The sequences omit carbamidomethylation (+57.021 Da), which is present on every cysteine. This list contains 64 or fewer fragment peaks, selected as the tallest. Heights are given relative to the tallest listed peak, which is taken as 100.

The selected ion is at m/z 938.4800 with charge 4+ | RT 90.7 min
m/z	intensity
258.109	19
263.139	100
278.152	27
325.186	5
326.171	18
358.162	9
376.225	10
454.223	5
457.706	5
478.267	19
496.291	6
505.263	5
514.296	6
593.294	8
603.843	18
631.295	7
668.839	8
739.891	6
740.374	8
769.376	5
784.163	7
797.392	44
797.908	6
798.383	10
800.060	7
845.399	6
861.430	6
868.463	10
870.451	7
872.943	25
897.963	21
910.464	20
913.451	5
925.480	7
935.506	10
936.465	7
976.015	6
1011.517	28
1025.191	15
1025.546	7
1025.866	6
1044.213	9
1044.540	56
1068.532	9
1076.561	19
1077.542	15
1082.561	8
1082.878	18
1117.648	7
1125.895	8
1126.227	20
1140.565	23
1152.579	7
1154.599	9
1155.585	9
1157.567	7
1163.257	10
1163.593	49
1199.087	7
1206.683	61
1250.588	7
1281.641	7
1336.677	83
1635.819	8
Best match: YVLEDGPEEDRKEQIVTIGNKPVETIGFDSIMK via the M+1 peak (highly likely)
Modified residues: none
Molecular formula: C165H265N41O56S
Matched intensity: 62%
Bonds covered: 17 of 32
Protein match: Tubulin-specific chaperone E (TBCE, Q15813)
Fragment ions:
- 258.109: internal-EQ
- 263.139: b2
- 278.152: y2
- 326.171: internal-PVE
- 358.162: internal-LED
- 376.225: b3
- 478.267: y4
- 505.263: b4
- 593.294: y5
- 668.839: y12++
- 740.374: y6
- 797.392: y7
- 868.463: y23+++
- 910.464: y8
- 925.480: y17++
- 1011.517: y9
- 1025.191: y27+++
- 1044.213: y28+++
- 1044.540: y28+++ isotope
- 1077.542: b19-H2O++
- 1082.561: y29+++
- 1140.565: y10
- 1163.257: y31+++
- 1163.593: y31+++ isotope
- 1199.087: b21-NH3++
- 1336.677: y12
- 1635.819: y15

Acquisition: Species: Homo sapiens. Conditions of this sample: material: cultured cells; fraction: HILIC fraction 14. Digestion enzyme: trypsin. Peptide fragmentation: HCD.